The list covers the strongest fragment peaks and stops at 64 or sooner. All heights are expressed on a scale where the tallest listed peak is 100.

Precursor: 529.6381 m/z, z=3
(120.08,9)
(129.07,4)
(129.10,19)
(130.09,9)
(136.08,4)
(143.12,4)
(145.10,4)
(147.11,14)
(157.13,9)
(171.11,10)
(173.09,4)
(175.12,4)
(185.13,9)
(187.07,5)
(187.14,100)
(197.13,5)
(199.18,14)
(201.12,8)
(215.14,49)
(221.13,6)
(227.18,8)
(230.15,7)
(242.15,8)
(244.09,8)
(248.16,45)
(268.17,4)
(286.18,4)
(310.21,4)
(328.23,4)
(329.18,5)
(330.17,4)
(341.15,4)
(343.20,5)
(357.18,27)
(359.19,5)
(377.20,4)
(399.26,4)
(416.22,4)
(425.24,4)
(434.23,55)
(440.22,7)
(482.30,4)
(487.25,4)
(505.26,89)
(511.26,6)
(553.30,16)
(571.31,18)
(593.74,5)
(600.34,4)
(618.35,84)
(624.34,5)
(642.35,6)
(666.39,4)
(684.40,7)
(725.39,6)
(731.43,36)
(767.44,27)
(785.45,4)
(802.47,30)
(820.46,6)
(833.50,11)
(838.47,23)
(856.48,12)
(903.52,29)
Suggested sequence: TLLGADLTALLAGETK (confidence 0.50); or TLLGADITALLAGETK (confidence 0.50)
The sequence fits with Ile and with Leu.
Fragment matches (first sequence):
(120.08,9) (?)
(129.07,4) (internal GA)
(129.10,19) (y1-H2O)
(130.09,9) (y1-NH3)
(136.08,4) (?)
(143.12,4) (internal LG-CO)
(145.10,4) (internal TA-CO)
(147.11,14) (y1)
(157.13,9) (internal AL-CO)
(171.11,10) (internal LG)
(173.09,4) (internal TA)
(175.12,4) (?)
(185.13,9) (internal AL)
(187.07,5) (internal AD)
(187.14,100) (a2)
(197.13,5) (b2-H2O)
(199.18,14) (internal LL-CO)
(201.12,8) (?)
(215.14,49) (b2)
(221.13,6) (?)
(227.18,8) (internal LL)
(230.15,7) (y2-H2O)
(242.15,8) (internal LGA)
(244.09,8) (internal GAD)
(248.16,45) (y2)
(268.17,4) (internal LTA-H2O)
(286.18,4) (internal LTA)
(310.21,4) (b3-H2O)
(328.23,4) (b3)
(329.18,5) (?)
(330.17,4) (?)
(341.15,4) (?)
(343.20,5) (?)
(357.18,27) (internal LGAD)
(359.19,5) (y3-H2O)
(377.20,4) (y3)
(399.26,4) (internal LTAL)
(416.22,4) (y4-H2O)
(425.24,4) (?)
(434.23,55) (y4)
(440.22,7) (?)
(482.30,4) (?)
(487.25,4) (y5-H2O)
(505.26,89) (y5)
(511.26,6) (?)
(553.30,16) (b6-H2O)
(571.31,18) (b6)
(593.74,5) (?)
(600.34,4) (y6-H2O)
(618.35,84) (y6)
(624.34,5) (?)
(642.35,6) (?)
(666.39,4) (b7-H2O)
(684.40,7) (b7)
(725.39,6) (?)
(731.43,36) (y7)
(767.44,27) (b8-H2O)
(785.45,4) (b8)
(802.47,30) (y8)
(820.46,6) (?)
(833.50,11) (?)
(838.47,23) (b9-H2O)
(856.48,12) (b9)
(903.52,29) (y9)

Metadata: Sample origin: Enterobacter cloacae. The digesting enzyme was trypsin. Data were collected on Q Exactive Plus. Fragment peaks have been charge-reduced to 1+ wherever their charge could be determined.